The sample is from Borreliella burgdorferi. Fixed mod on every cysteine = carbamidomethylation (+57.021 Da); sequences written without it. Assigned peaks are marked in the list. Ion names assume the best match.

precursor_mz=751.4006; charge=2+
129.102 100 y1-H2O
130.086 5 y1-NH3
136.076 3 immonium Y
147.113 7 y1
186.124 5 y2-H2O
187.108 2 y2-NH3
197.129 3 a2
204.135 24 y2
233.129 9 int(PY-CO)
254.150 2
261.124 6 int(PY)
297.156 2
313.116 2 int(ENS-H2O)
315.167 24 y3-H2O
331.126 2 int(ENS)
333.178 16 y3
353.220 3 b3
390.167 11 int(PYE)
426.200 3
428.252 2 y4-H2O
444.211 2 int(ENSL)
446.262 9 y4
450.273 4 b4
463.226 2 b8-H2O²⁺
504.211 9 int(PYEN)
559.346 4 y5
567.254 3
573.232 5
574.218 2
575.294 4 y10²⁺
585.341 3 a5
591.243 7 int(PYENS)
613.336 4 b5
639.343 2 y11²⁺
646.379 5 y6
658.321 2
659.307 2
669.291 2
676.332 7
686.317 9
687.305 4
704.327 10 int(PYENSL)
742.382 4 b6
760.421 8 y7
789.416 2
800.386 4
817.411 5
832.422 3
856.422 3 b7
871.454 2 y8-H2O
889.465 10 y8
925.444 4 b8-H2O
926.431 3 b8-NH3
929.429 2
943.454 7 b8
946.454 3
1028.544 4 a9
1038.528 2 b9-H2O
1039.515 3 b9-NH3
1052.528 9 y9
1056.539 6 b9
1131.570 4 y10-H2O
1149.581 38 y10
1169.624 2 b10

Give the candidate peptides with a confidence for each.
[Glu->pyro-Glu]-ELKPYENSLIEGK (0.99)

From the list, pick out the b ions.
b3, b4, b5, b6, b7, b8, b9 and b10.

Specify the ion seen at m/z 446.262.
m/z 446.262: y4, the last 4 residues (IEGK), charge 1+.